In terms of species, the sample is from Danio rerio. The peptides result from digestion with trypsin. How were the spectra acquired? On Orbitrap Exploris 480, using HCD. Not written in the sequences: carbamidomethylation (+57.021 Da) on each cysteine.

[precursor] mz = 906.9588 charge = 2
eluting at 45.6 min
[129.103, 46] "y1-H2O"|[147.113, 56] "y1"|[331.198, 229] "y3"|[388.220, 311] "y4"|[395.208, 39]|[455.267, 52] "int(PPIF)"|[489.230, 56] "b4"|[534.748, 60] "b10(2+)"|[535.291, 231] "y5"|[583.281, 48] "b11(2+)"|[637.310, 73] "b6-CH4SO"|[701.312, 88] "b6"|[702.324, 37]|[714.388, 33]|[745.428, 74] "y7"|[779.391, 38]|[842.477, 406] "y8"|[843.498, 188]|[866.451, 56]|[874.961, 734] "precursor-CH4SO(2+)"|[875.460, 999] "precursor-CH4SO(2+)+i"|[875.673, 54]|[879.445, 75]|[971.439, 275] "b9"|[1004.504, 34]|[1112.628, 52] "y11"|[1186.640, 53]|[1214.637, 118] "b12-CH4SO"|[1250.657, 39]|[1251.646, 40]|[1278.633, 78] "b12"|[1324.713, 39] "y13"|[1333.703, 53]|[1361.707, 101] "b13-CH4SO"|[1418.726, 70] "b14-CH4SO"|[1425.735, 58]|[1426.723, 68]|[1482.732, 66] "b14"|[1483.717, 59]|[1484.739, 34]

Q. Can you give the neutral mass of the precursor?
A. The calculation (m/z − 1.00728) × 2 returns 1811.903 Da.

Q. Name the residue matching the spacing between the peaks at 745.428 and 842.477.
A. For a gap of 97.049, the match is proline (P), with residue mass 97.053.

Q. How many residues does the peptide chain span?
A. 17 residues.

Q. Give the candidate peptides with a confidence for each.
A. GQM[+15.9949]RPDAAQPPIFGPSK
ID confidence: 99%
Other candidates: none

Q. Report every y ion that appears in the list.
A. y1, y3, y4, y5, y7, y8, y11 and y13.

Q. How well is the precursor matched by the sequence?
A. The calculated m/z is 906.9567, so the error is +2.3 ppm.

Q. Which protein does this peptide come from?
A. Fumarylacetoacetase isoform X1 (fah, A0AC58FY41), residues 179 to 195.